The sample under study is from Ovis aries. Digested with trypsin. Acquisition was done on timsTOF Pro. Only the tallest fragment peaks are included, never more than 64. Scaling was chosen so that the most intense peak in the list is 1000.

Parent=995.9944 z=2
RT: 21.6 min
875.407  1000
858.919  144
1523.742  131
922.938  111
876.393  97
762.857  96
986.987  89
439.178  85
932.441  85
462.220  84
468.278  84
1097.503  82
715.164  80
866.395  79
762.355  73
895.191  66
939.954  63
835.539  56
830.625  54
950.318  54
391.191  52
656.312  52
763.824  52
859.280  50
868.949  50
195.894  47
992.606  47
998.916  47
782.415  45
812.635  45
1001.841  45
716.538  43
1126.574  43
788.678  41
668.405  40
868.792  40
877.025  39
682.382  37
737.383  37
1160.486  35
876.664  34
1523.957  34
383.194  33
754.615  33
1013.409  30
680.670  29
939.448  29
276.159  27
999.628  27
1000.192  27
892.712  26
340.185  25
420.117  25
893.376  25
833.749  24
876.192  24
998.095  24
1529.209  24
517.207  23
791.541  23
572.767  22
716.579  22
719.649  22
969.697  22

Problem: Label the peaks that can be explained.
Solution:
y_2 +EK: 276.159
y_4 +AD: 462.220
y_6 +FK: 737.383
y_9 +C[+57.0215]AE: 1097.503
y_11 2+ +TL: 656.312
y_13 2+ +PD: 762.355
y_15 2+ +PE: 875.407
y_16 2+ +K: 939.448
b_4: 468.278
b_16 2+: 922.938
y_15-H2O 2+: 866.395
parent-H2O 2+: 986.987
y_13 2+ 13C: 762.857
y_16 2+ 13C: 939.954

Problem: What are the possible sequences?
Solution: LKPEPDTLC[+57.0215]AEFKADEK, 0.99